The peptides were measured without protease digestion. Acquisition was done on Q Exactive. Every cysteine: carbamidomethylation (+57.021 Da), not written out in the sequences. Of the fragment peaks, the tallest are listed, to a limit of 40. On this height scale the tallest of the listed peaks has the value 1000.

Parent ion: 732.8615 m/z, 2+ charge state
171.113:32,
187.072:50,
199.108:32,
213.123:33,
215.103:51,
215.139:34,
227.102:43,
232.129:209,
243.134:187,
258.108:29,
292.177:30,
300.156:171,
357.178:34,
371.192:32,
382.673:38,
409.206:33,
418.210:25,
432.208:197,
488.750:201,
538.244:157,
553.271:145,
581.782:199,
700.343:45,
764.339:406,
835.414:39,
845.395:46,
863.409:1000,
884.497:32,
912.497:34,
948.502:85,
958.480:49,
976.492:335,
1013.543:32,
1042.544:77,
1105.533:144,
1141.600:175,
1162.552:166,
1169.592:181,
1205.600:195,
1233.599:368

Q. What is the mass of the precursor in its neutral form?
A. Result 1463.708 Da; calc: (m/z − 1.00728) × 2.

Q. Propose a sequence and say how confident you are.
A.
1. RYM[+15.9949]APEVLEGAVN (confident, 99%)

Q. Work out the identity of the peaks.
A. 171.113 [int. AV], 187.072 [int. EG], 199.108 [int. PE-CO], 215.103 [y(2)-NH3], 215.139 [int. LE-CO], 227.102 [int. PE], 232.129 [y(2)], 243.134 [int. LE], 258.108 [int. EGA], 292.177 [a(2)], 300.156 [int. LEG], 357.178 [int. EGAV], 371.192 [int. LEGA], 382.673 [b(6)^2+], 432.208 [b(7)^2+], 488.750 [b(8)^2+], 538.244 [b(4)], 553.271 [b(9)^2+], 581.782 [b(10)^2+], 700.343 [b(6)-CH4SO], 764.339 [b(6)], 835.414 [a(7)], 845.395 [b(7)-H2O], 863.409 [b(7)], 912.497 [b(8)-CH4SO], 948.502 [a(8)], 958.480 [b(8)-H2O], 976.492 [b(8)], 1105.533 [b(9)], 1162.552 [b(10)], 1169.592 [b(11)-CH4SO], 1205.600 [a(11)], 1233.599 [b(11)]

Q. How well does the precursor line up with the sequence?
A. The computed m/z is 732.8612; the error is therefore +0.4 ppm.

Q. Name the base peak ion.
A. You are looking at b(7) at m/z 863.409, which corresponds to the first 7 residues (RYMAPEV), charge 1+.

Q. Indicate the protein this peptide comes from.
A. Bone morphogenetic protein receptor type-2 (Bmpr2, O35607, Mus musculus), residues 381 to 393.

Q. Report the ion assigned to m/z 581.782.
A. m/z: 581.782 | Ion: b(10)^2+ | Description: the first 10 residues (RYMAPEVLEG), charge 2+